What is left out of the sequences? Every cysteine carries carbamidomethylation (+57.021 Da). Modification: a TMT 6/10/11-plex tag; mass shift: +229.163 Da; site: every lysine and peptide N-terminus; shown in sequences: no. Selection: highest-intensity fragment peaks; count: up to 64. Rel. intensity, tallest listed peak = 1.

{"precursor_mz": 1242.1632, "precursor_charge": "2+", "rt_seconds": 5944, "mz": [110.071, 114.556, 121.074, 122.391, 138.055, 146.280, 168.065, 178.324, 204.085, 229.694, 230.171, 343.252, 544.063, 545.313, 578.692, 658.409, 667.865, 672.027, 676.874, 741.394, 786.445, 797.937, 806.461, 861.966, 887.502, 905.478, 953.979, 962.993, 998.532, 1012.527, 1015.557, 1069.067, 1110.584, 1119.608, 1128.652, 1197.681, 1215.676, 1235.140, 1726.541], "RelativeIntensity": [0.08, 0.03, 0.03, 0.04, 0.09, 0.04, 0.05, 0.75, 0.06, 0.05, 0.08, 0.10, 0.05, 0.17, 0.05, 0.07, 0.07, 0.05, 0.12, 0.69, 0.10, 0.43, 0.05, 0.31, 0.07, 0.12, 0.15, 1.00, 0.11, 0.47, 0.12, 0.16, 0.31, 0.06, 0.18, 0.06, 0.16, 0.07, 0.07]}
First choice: LSDLQTQLSHEIQSDVLTIN - 99%
Modified residues: only the fixed ones
Formula: C104[13C]4H180N27[15N]O38
Monoisotopic mass: 2482.3118 Da
Precursor mass error: +0.0 ppm
Share of listed intensity explained: 77%
Cleavages seen: 16 of 19
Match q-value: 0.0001
Taxon: Homo sapiens
Measured neutral mass: 2482.312 Da
Order not fixed by the main ion series: S2-D3, L4-Q5, I19-N20
Peak annotations:
| m/z | ion |
|---|---|
| 110.071 | imm(H) |
| 230.171 | cleaved tag |
| 343.252 | b1 |
| 545.313 | b3 |
| 667.865 | b10-H2O 2+ |
| 676.874 | b10 2+ |
| 741.394 | b11 2+ |
| 786.445 | b5 |
| 797.937 | b12 2+ |
| 861.966 | b13 2+ |
| 887.502 | b6 |
| 905.478 | b14 2+ |
| 953.979 | b15-H2O 2+ |
| 962.993 | b15 2+ |
| 998.532 | b7-NH3 |
| 1012.527 | b16 2+ |
| 1015.557 | b7 |
| 1069.067 | b17 2+ |
| 1110.584 | b18-H2O 2+ |
| 1119.608 | b18 2+ |
| 1128.652 | b8 |
| 1197.681 | b9-H2O |
| 1215.676 | b9 |

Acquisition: The sample is from Homo sapiens. Experimental condition: material: cultured cells. The digestion used trypsin. Fragmentation by HCD; spectra measured on Orbitrap Fusion Lumos.